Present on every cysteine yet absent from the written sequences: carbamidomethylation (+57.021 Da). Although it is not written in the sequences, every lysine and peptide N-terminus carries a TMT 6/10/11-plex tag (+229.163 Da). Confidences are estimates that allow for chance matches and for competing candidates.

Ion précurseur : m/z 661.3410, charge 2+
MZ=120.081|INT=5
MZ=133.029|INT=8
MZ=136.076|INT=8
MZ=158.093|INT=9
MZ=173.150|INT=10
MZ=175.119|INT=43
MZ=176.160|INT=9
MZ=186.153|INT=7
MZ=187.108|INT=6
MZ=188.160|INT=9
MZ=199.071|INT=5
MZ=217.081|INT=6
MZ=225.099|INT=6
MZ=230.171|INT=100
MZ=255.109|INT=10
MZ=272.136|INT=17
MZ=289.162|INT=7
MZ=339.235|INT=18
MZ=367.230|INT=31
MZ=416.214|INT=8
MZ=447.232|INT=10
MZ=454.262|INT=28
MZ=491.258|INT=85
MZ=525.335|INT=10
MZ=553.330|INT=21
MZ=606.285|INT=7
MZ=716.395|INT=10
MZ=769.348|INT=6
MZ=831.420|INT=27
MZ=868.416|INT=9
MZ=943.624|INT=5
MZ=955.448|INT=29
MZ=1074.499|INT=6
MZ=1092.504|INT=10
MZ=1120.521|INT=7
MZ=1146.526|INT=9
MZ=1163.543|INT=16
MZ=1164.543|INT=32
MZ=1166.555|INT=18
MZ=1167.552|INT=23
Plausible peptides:
1. HSVYDTTNR: 0.99
Monoisotopic mass: 1320.6625 Da | Organism: Mus musculus | Measured neutral mass: 1320.667 Da
Peaks accounted for: 230.171 = tag ion; 491.258 = y_4; 175.119 = y_1; 367.230 = b_1; 955.448 = y_8; 454.262 = b_2; 831.420 = b_5; 553.330 = b_3; 339.235 = a_1; 272.136 = y_2-NH3; 716.395 = b_4; 525.335 = a_3; 868.416 = y_7; 158.093 = y_1-NH3; 416.214 = b_5++; 136.076 = Y immonium; 606.285 = y_5; 289.162 = y_2; 187.108 = internal SV; 769.348 = y_6; 217.081 = internal DT; 199.071 = internal DT-H2O

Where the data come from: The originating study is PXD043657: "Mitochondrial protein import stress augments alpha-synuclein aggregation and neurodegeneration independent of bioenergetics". The specimen is from Mus musculus. Sample details: material: spinal cord, Triton X-100 insoluble fraction; extract: 0.5% Triton X-100 insoluble fraction. The proteins were cleaved with trypsin. The spectra were recorded on Orbitrap Fusion Lumos.